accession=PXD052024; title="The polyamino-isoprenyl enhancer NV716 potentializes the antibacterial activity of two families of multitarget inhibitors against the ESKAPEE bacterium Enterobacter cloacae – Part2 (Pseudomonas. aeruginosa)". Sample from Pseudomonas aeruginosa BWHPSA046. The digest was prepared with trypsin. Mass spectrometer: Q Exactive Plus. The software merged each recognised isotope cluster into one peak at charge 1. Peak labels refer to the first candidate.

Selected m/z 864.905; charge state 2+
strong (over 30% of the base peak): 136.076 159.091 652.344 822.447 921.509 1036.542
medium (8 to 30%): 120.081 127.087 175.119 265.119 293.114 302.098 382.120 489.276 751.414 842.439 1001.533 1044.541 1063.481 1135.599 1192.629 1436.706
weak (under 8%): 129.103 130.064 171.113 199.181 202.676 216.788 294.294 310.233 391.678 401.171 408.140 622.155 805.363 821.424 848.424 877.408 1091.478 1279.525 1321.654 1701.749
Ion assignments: {"136.076": "immonium Y", "171.113": "internal-VA", "175.119": "y1", "265.119": "a2", "293.114": "b2", "302.098": "internal-DEG", "408.140": "b3", "489.276": "y4", "652.344": "y5", "751.414": "y6", "822.447": "y7", "921.509": "y8", "1036.542": "y9", "1135.599": "y10", "1192.629": "y11", "1321.654": "y12", "1436.706": "y13"}
Candidate: YEDEGVDVAVYQSVR (high, 99%)
Modifications: none | Formula: C75H113N19O28 | Calculated mass: 1727.8002 Da | Explained intensity: 67% | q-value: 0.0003 | Order not fixed by the main ion series: Y1-E2, Q12-V14